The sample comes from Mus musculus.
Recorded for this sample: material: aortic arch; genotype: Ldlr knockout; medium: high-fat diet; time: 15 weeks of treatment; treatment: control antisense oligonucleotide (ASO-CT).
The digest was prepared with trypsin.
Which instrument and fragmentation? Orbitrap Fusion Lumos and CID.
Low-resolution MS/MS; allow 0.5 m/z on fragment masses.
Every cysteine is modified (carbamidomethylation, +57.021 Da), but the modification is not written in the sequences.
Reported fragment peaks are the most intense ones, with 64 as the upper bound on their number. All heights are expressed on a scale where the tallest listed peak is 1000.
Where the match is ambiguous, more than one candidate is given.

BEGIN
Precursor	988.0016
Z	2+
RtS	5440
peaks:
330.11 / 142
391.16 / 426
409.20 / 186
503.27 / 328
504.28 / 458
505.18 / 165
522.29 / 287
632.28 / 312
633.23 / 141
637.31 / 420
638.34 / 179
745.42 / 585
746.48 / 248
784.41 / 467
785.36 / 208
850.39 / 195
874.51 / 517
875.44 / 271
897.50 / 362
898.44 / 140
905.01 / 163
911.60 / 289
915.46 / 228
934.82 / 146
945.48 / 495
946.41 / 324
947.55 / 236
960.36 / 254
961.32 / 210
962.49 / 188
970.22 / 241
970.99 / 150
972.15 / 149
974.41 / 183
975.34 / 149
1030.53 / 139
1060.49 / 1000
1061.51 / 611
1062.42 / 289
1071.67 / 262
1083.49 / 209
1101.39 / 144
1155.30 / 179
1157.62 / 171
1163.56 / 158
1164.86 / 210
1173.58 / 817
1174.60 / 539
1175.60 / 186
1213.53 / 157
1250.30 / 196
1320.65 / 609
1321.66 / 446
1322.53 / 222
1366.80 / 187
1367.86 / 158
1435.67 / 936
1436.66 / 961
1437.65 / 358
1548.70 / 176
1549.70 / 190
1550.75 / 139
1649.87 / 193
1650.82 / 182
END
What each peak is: 409.20 (b4-H2O) | 503.27 (y4) | 522.29 (b5-H2O) | 632.28 (y5) | 633.23 (y5 iso1) | 637.31 (b6-H2O) | 638.34 (b6-H2O iso1) | 745.42 (y6) | 746.48 (y6 iso1) | 784.41 (b7-H2O) | 785.36 (b7-H2O iso1) | 874.51 (y7) | 875.44 (y7 iso1) | 897.50 (b8-H2O) | 898.44 (b8-H2O iso1) | 915.46 (b8) | 945.48 (y8) | 946.41 (y8 iso1) | 1030.53 (b9) | 1060.49 (y9) | 1061.51 (y9 iso1) | 1083.49 (b10-H2O) | 1101.39 (b10) | 1173.58 (y10) | 1174.60 (y10 iso1) | 1320.65 (y11) | 1321.66 (y11 iso1) | 1435.67 (y12) | 1436.66 (y12 iso1) | 1548.70 (y13) | 1549.70 (y13 iso1) | 1649.87 (y14) | 1650.82 (y14 iso1)
Sequences that fit:
1. EPVTLDFLDAELENEIK, 99%
Calculated monoisotopic mass: 1973.9834 Da; Explained intensity: 66%; Backbone bonds with an ion: 11 of 16; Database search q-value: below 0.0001; Protein's organism: Mus musculus; Measured neutral mass: 1973.989 Da